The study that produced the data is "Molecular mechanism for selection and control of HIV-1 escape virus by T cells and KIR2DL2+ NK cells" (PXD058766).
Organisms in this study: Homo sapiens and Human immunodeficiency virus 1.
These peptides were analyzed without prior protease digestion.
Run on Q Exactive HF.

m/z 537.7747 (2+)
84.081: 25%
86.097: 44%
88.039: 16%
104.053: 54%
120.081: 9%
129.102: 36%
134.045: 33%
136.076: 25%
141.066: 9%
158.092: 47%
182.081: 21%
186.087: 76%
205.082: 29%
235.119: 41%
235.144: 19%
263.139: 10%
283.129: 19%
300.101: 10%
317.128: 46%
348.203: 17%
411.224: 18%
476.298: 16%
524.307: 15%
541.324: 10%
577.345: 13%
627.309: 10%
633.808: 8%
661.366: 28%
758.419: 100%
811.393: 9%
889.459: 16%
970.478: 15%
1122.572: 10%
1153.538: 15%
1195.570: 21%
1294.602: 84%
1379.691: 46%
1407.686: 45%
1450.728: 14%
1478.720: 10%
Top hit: NAMPHIKTY
Match probability: 0.99
Mass error: +1.9 ppm
Backbone bonds with an ion: 7 of 8
Taxon: Homo sapiens
Neutral mass: 1073.535 Da
Order not fixed by the main ion series: N1-A2
Peak identities: 182.081 y1; 283.129 y2; 411.224 y3; 524.307 y4; 661.366 y5; 758.419 y6; 889.459 y7; 186.087 b2; 317.128 b3; 300.101 b3-NH3; 158.092 a2; 235.119 internal PH; 348.203 internal PHI; 476.298 internal PHIK; 577.345 internal PHIKT; 84.081 K-NH3 immonium; 86.097 L/I immonium; 104.053 M immonium; 136.076 Y immonium